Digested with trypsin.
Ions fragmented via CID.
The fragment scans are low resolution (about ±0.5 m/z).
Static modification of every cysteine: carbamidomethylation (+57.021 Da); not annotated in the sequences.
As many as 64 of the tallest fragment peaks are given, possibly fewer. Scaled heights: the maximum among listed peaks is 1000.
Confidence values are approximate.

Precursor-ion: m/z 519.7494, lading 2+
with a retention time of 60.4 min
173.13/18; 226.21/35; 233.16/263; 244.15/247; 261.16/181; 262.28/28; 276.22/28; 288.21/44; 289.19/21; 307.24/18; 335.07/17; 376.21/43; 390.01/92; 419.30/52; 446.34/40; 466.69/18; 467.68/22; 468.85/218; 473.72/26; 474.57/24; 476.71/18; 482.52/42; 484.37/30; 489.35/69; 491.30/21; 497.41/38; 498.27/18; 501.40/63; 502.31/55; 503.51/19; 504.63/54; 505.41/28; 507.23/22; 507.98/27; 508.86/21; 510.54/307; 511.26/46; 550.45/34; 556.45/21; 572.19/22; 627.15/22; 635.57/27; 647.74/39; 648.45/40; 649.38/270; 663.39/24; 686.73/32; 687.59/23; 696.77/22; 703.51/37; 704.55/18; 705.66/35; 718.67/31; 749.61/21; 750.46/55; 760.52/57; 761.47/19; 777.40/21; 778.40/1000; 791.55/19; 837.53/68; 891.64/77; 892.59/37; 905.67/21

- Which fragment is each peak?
    778.40 y6
  510.54 p-H2O++
  649.38 y5
  233.16 a2
  244.15 y2-H2O or b2-NH3
  261.16 b2
  390.01 y6++
  489.35 y4
  376.21 y3
  663.39 b5
  777.40 b6

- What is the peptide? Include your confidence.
  FLECLNDK
ID confidence: confident
Next best: nothing close

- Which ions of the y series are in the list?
  y3, y4, y5 and y6.

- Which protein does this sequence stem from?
  Acetolactate synthase (ilvB, A0A0H3K9N7), residues 355 to 362.